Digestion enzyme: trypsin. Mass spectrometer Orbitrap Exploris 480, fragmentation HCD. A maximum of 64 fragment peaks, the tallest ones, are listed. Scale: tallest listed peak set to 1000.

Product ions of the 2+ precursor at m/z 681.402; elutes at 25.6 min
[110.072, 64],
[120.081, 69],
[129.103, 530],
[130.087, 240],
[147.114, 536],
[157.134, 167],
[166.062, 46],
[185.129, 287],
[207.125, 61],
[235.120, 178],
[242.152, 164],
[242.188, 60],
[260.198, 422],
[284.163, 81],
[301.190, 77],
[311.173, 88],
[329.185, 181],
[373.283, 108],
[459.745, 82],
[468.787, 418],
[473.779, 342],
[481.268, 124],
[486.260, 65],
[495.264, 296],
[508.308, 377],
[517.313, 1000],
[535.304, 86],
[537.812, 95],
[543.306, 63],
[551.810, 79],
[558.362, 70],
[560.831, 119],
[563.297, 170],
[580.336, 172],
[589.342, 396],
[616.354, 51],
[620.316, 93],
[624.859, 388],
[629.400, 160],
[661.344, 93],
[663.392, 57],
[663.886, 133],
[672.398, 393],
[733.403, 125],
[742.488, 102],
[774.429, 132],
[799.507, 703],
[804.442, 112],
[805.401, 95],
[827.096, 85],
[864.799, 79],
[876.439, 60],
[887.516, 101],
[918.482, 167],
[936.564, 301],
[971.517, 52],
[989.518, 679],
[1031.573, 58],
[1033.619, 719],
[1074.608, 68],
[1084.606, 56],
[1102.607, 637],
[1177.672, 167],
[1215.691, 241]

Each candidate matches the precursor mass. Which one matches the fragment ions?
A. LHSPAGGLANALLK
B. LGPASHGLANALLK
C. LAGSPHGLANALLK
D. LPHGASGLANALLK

C

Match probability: 99%
Assignments: 517.313 is y10++; 1033.619 is y10; 799.507 is y8; 989.518 is b11; 1102.607 is b12; 147.114 is y1; 129.103 is y1-H2O; 260.198 is y2; 468.787 is y9++; 589.342 is y12++; 672.398 is parent-H2O++; 624.859 is y13++; 936.564 is y9; 495.264 is b11++; 185.129 is b2; 1215.691 is b13; 130.087 is y1-NH3; 329.185 is b4; 235.120 is int PH; 580.336 is y12-H2O++; 563.297 is b6; 918.482 is b10; 157.134 is a2; 1177.672 is y12; 242.152 is b3; 629.400 is y6; 733.403 is b8; 560.831 is y11++; 804.442 is b9; 373.283 is y3; 742.488 is y7; 620.316 is b7; 311.173 is b4-H2O; 535.304 is a6; 459.745 is b10++; 551.810 is b12++; 301.190 is a4; 558.362 is y5; 1074.608 is a12; 486.260 is b11-H2O++; 110.072 is Imm-H; 207.125 is int PH-CO; 242.188 is y2-H2O; 1084.606 is b12-H2O; 971.517 is b11-H2O